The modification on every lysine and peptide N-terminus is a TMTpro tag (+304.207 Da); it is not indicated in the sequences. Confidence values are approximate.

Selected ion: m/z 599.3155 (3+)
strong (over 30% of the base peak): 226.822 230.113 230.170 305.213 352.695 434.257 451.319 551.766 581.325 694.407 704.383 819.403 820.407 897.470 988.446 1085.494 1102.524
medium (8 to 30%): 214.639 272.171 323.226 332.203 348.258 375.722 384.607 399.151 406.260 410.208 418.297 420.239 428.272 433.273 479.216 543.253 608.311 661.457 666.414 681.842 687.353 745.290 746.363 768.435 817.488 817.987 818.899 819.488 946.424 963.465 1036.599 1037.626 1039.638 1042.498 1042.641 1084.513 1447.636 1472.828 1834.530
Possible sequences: {"Q[Deamidated]FLPGEDFERPR": 0.99}
Monoisotopic mass: 1794.9225 Da | Mass error: +1.2 ppm | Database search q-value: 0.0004 | Neutral mass: 1794.925 Da | Order taken from the database: P4-E6, F8-E9, P11-R12
Peak annotations: {"272.171": "y2", "428.272": "y3", "214.639": "y3++", "704.383": "y5", "352.695": "y5++", "819.403": "y6", "410.208": "y6++", "1102.524": "y9", "551.766": "y9++", "608.311": "y10++", "681.842": "y11++", "434.257": "b1", "581.325": "b2", "694.407": "b3", "687.353": "y5-NH3", "988.446": "y8-NH3", "1084.513": "y9-H2O", "1085.494": "y9-NH3", "543.253": "y9-NH3++", "406.260": "a1", "666.414": "a3", "399.151": "PGED internal", "305.213": "tag ion"}

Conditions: Proteins were cut into peptides with trypsin. Run on Orbitrap Fusion Lumos.